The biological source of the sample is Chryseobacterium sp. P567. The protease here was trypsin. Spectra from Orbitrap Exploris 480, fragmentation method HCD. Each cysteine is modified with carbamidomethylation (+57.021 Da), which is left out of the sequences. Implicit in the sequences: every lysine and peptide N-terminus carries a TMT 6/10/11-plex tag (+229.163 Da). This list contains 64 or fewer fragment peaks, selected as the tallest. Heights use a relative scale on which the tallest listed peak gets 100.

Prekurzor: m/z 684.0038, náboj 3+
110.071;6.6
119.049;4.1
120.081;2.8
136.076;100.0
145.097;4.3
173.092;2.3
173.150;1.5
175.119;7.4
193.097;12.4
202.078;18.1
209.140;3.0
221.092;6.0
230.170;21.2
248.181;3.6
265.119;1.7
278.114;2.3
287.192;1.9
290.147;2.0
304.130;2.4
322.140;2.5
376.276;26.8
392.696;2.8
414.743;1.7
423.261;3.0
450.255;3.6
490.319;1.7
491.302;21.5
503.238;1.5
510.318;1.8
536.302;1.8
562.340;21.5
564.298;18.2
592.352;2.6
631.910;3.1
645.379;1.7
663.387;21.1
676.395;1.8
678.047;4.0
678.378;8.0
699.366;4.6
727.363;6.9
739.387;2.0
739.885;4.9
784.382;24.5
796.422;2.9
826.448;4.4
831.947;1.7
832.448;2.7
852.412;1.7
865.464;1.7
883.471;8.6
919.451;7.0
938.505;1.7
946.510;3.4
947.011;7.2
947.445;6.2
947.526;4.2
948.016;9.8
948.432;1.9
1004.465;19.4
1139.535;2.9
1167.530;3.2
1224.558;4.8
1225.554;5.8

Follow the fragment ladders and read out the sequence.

Precursor m/z = 684.0038, charge = 3+, neutral mass = 2048.990 Da.

Reading from the C-terminal end, the y series starts at water plus a proton (19.018):
y1 376.276: +357.258 = K(+229.16)
y2 491.302: +115.026 = D
y3 562.340: +71.038 = A
y4 663.387: +101.047 = T
y5 826.448: +163.061 = Y
y6 883.471: +57.023 = G
From the last y ion to the whole peptide (MH+): 1166.53 = residues left unassigned

b ions: N-terminus first, starting mass one proton (1.007):
b1 287.192: +286.185 = G with the terminal +229.16
b2 450.255: +163.063 = Y
b3 564.298: +114.043 = N
b4 727.363: +163.065 = Y
b5 784.382: +57.019 = G
b6 947.445: +163.063 = Y
b7 1004.465: +57.020 = G
b8 1167.530: +163.065 = Y
b9 1224.558: +57.028 = G

Answer: the peptide is GYNYGYGYGYTADK, with calculated mass 2048.989 Da.

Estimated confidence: 99%
Fragment matches:
* 376.276 = y1
* 491.302 = y2
* 562.340 = y3
* 663.387 = y4
* 826.448 = y5
* 883.471 = y6
* 287.192 = b1
* 450.255 = b2
* 564.298 = b3
* 727.363 = b4
* 784.382 = b5
* 947.445 = b6
* 1004.465 = b7
* 1167.530 = b8
* 1224.558 = b9
* 645.379 = y4-18
* 865.464 = y6-18
* 536.302 = a3
* 699.366 = a4
* 919.451 = a6
* 1139.535 = a8
* 145.097 = int(TA-28)
* 173.092 = int(TA)
* 193.097 = int(YG-28)
* 221.092 = int(YG)
* 265.119 = int(YT)
* 278.114 = int(YN)
* 304.130 = int(GYT-18)
* 322.140 = int(GYT)
* 136.076 = immonium Y
* 230.170 = whole tag
* 1225.554 = b9 isotope